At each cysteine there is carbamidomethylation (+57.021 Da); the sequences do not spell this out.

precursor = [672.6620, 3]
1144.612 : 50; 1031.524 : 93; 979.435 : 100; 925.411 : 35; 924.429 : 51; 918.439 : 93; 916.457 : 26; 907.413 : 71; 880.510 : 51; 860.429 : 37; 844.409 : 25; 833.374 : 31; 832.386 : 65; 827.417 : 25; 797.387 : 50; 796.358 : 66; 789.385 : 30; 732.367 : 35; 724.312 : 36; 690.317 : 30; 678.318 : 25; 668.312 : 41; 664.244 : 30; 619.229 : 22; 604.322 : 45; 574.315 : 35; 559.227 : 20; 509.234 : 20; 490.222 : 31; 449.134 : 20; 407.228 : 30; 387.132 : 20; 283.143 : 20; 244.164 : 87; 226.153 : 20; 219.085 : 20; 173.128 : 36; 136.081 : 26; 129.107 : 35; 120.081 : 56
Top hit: AALKM(+15.99)ADDFIQQM(+15.99)NYPK
Confidence: 0.90
Runners-up: none in contention
Modifications: oxidation on M5 and oxidation on M13; Monoisotopic mass: 2014.9492 Da; Mass error: +7.4 ppm; Cleavages seen: 7 of 16; Measured neutral mass: 2014.964 Da; Residues the ladder does not order: A1-D8, M13-N14, P16-K17
Fragment assignments: y2 at 244.164, y7-NH3 at 907.413, y6 at 796.358, b8 at 832.386, immonium F at 120.081, y7 at 924.429, y5 at 668.312, y7-CH4SO at 860.429, y6-CH4SO at 732.367, b9^2 at 490.222, y3 at 407.228, y2-H2O at 226.153, internal M(+15.99)ADD at 449.134

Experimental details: The sample analysed here came from Cyprinus carpio. Sample details: material: skin mucus; treatment: Ichthyophthirius multifiliis exposure by cohabitation; time: 9 days post-exposure; group: exposed 9 days. Cleavage enzyme: trypsin. The spectra were recorded on TripleTOF 5600.